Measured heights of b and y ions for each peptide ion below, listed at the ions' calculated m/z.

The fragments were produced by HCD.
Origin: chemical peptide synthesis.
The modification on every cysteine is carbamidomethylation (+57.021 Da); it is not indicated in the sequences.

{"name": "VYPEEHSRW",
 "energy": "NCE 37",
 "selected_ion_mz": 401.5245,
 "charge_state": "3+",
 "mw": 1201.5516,
 "peak_list": [[205.097, 7, "y1"], [263.139, 7, "b2"], [293.148, 17, "y4 2+"], [361.198, 10, "y2"], [422.191, 7, "y6 2+"], [448.230, 55, "y3"], [470.717, 24, "y7 2+"], [585.289, 76, "y4"], [714.332, 86, "y5"], [843.374, 100, "y6"], [940.427, 14, "y7"]]}

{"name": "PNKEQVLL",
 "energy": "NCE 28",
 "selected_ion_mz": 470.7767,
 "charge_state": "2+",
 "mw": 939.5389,
 "peak_list": [[132.102, 61, "y1"], [212.103, 15, "b2"], [245.186, 61, "y2"], [348.687, 65, "b6 2+"], [405.229, 54, "b7 2+"], [469.241, 7, "b4"], [597.299, 35, "b5"], [696.367, 100, "b6"], [729.451, 11, "y6"], [809.452, 67, "b7"], [843.493, 30, "y7"]]}

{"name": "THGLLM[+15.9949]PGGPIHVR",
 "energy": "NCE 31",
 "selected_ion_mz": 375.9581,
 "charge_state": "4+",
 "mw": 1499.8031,
 "peak_list": [[175.119, 23, "y1"], [206.127, 12, "y3 2+"], [239.114, 28, "b2"], [262.669, 1, "y4 2+"], [274.187, 25, "y2"], [278.164, 6, "y8 3+"], [296.135, 35, "b3"], [311.195, 15, "y5 2+"], [339.706, 19, "y6 2+"], [368.217, 16, "y7 2+"], [409.219, 60, "b4"], [411.246, 49, "y3"], [416.743, 48, "y8 2+"], [522.303, 83, "b5"], [524.330, 18, "y4"], [621.383, 17, "y5"], [669.339, 2, "b6"], [678.405, 30, "y6"], [735.426, 100, "y7"], [832.479, 2, "y8"]]}

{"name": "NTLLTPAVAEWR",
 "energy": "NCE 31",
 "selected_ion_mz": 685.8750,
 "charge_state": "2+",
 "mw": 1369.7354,
 "peak_list": [[175.119, 3, "y1"], [216.098, 31, "b2"], [329.182, 27, "b3"], [361.198, 12, "y2"], [414.722, 5, "y7 2+"], [442.266, 7, "b4"], [465.246, 3, "y8 2+"], [490.241, 1, "y3"], [543.314, 4, "b5"], [561.278, 5, "y4"], [660.346, 4, "y5"], [731.383, 4, "y6"], [828.436, 100, "y7"], [929.484, 57, "y8"], [1042.568, 42, "y9"], [1155.652, 13, "y10"]]}

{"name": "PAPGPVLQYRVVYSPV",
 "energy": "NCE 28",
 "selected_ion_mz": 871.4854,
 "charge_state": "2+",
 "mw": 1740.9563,
 "peak_list": [[169.097, 11, "b2"], [215.139, 37, "y2"], [302.171, 14, "y3"], [323.171, 5, "b4"], [465.234, 3, "y4"], [519.293, 2, "b6"], [632.377, 3, "b7"], [639.372, 3, "b12 2+"], [710.403, 5, "y12 2+"], [720.904, 3, "b13 2+"], [764.420, 7, "b14 2+"], [787.440, 100, "y14 2+"], [822.959, 8, "y15 2+"], [982.536, 5, "y8"], [1110.594, 10, "y9"], [1223.678, 8, "y10"], [1419.799, 6, "y12"], [1440.800, 3, "b13"], [1476.821, 5, "y13"], [1527.832, 3, "b14"], [1573.874, 4, "y14"]]}

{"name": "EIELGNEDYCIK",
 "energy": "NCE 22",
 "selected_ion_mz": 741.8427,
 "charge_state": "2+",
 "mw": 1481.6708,
 "peak_list": [[147.113, 23, "y1"], [243.134, 46, "b2"], [260.197, 10, "y2"], [372.177, 60, "b3"], [420.228, 20, "y3"], [471.205, 2, "y7 2+"], [485.261, 16, "b4"], [499.716, 2, "y8 2+"], [542.282, 6, "b5"], [556.258, 27, "y9 2+"], [583.291, 13, "y4"], [620.779, 37, "y10 2+"], [656.325, 3, "b6"], [677.321, 4, "y11 2+"], [698.318, 21, "y5"], [785.368, 3, "b7"], [827.360, 18, "y6"], [900.395, 2, "b8"], [941.403, 23, "y7"], [998.425, 100, "y8"], [1063.458, 1, "b9"], [1111.509, 40, "y9"], [1240.551, 28, "y10"], [1336.573, 2, "b11"]]}

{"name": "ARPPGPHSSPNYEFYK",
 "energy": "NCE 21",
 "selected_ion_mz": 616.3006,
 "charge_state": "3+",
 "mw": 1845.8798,
 "peak_list": [[147.113, 22, "y1"], [228.146, 25, "b2"], [288.666, 6, "b6 2+"], [310.176, 19, "y2"], [357.196, 100, "b7 2+"], [400.712, 75, "b8 2+"], [444.228, 72, "b9 2+"], [457.245, 19, "y3"], [479.272, 12, "b5"], [480.727, 25, "y7 2+"], [524.243, 6, "y8 2+"], [549.776, 9, "b11 2+"], [586.287, 6, "y4"], [631.307, 12, "b12 2+"], [684.815, 6, "y11 2+"], [695.829, 50, "b13 2+"], [713.384, 9, "b7"], [769.363, 44, "b14 2+"], [810.378, 41, "y14 2+"], [850.894, 22, "b15 2+"], [887.448, 6, "b9"], [960.446, 53, "y7"], [1047.478, 22, "y8"], [1134.510, 31, "y9"]]}

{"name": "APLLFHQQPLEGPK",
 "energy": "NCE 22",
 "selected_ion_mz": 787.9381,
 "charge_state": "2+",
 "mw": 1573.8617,
 "peak_list": [[244.166, 17, "y2"], [282.181, 31, "b3"], [301.187, 69, "y3"], [395.265, 30, "b4"], [517.275, 29, "y9 2+"], [542.334, 54, "b5"], [590.809, 34, "y10 2+"], [640.366, 52, "y6"], [647.351, 77, "y11 2+"], [679.393, 50, "b6"], [703.893, 50, "y12 2+"], [752.420, 60, "y13 2+"], [768.425, 34, "y7"], [807.451, 36, "b7"], [896.484, 63, "y8"], [935.510, 60, "b8"], [1033.542, 100, "y9"], [1180.611, 71, "y10"], [1274.689, 50, "b11"], [1293.695, 11, "y11"], [1331.711, 13, "b12"]]}

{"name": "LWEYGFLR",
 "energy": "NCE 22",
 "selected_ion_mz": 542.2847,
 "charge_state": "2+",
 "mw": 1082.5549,
 "peak_list": [[175.119, 2, "y1"], [288.203, 2, "y2"], [300.171, 67, "b2"], [429.213, 16, "b3"], [435.271, 2, "y3"], [485.743, 15, "y7 2+"], [492.293, 17, "y4"], [592.277, 3, "b4"], [655.356, 35, "y5"], [784.399, 100, "y6"], [970.478, 10, "y7"]]}

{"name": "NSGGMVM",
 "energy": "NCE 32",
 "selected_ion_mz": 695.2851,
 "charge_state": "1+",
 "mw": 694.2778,
 "peak_list": [[150.058, 8, "y1"], [202.082, 47, "b2"], [249.127, 24, "y2"], [259.104, 15, "b3"], [316.125, 100, "b4"], [447.166, 40, "b5"], [546.234, 10, "b6"]]}

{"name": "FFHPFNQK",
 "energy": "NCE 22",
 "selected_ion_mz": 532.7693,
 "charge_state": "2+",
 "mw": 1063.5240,
 "peak_list": [[147.113, 4, "y1"], [275.171, 2, "y2"], [295.144, 8, "b2"], [385.701, 100, "y6 2+"], [389.214, 2, "y3"], [432.203, 64, "b3"], [459.235, 9, "y7 2+"], [536.283, 4, "y4"], [633.336, 90, "y5"], [676.324, 1, "b5"], [770.394, 22, "y6"], [790.367, 2, "b6"], [918.426, 5, "b7"]]}